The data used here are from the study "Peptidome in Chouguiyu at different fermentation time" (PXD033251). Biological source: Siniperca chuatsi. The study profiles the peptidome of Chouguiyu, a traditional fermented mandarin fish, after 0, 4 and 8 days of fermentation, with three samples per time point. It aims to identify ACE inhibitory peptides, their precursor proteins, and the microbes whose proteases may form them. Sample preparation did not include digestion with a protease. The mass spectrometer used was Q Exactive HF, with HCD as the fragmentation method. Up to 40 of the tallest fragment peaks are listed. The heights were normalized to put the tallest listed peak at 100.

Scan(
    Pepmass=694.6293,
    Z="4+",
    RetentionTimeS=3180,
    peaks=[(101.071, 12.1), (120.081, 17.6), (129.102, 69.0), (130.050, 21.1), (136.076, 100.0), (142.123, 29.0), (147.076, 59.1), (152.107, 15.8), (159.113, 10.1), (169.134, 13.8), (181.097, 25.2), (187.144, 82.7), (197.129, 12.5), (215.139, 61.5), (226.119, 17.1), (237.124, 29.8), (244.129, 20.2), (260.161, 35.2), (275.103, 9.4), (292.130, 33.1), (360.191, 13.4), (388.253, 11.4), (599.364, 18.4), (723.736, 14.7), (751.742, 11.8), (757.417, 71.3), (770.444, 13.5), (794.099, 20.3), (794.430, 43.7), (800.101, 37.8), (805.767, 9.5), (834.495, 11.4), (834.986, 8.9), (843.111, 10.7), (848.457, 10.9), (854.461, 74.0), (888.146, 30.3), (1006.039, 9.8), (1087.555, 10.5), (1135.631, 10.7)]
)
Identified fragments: y1 +Q (147.076) | y2 +L (260.161) | y3 +K (388.253) | y13^2+ (770.444) | y14^2+ +K (834.495) | y15^3+ +K (599.364) | y18^3+ +EED (723.736) | y19^2+ +T (1135.631) | y19^3+ (757.417) | y20^3+ +Q (800.101) | y21^3+ +Y (854.461) | y22^3+ +T (888.146) | b2 +LT (215.139) | y1-17 (130.050) | b2-18 (197.129) | b3-18 (360.191) | a2 (187.144) | int DK (244.129) | int YQ (292.130) | immonium Q (101.071) | immonium Y (136.076)
Best hit: LTYQTEEDKKNVVRLQDLVDKLQ (high)
PTMs: none | Elemental formula: C121H203N33O41 | Monoisotopic mass: 2774.4814 Da | Precursor mass error: +2.4 ppm | Backbone bonds with an ion: 11 of 22 | Residues whose order the peaks leave open: E6-D8, N11-D20